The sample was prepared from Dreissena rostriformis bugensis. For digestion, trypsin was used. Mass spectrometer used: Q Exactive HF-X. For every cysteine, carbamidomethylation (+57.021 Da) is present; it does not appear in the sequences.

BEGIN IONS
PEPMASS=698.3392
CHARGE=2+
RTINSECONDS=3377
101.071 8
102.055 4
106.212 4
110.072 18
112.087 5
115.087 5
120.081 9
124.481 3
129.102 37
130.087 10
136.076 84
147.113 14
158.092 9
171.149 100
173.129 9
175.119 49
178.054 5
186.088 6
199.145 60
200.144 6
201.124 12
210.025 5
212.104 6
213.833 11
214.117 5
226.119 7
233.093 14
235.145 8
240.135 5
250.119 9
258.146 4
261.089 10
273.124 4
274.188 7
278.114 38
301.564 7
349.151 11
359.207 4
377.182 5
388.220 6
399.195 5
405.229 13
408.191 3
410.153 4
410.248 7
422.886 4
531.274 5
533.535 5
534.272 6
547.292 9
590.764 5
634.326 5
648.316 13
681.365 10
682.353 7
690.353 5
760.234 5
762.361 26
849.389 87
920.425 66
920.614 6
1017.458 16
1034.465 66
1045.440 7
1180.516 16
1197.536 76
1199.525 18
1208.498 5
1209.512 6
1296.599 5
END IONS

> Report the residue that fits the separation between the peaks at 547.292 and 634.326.
The residue matching the gap of 87.034 is serine (S), residue mass 87.032.

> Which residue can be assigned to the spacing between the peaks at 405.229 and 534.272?
The two peaks differ by 129.043; this matches glutamate (E), residue mass 129.043.

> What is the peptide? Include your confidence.
VVYNASNNEMVR (very high)

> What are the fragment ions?
102.055 [imm. E] | 112.087 [imm. R-NH3] | 136.076 [imm. Y] | 158.092 [y1-NH3] | 171.149 [a2] | 175.119 [y1] | 186.088 [int NA] | 199.145 [b2] | 250.119 [int YN-CO] | 261.089 [int EM] | 274.188 [y2] | 278.114 [int YN] | 349.151 [int YNA] | 377.182 [int VYN] | 405.229 [y3] | 534.272 [y4] | 547.292 [b5] | 590.764 [y10-NH3^2] | 634.326 [b6] | 648.316 [y5] | 762.361 [y6] | 849.389 [y7] | 920.425 [y8] | 1017.458 [y9-NH3] | 1034.465 [y9] | 1180.516 [y10-NH3] | 1197.536 [y10] | 1296.599 [y11]

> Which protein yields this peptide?
40S ribosomal protein S8 (DPMN_156012, A0A9D4FUT1, Dreissena polymorpha), residues 44 to 55; it is shared, with other genes numbering 1.

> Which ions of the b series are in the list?
b2, b5 and b6.

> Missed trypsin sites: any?
The peptide contains none.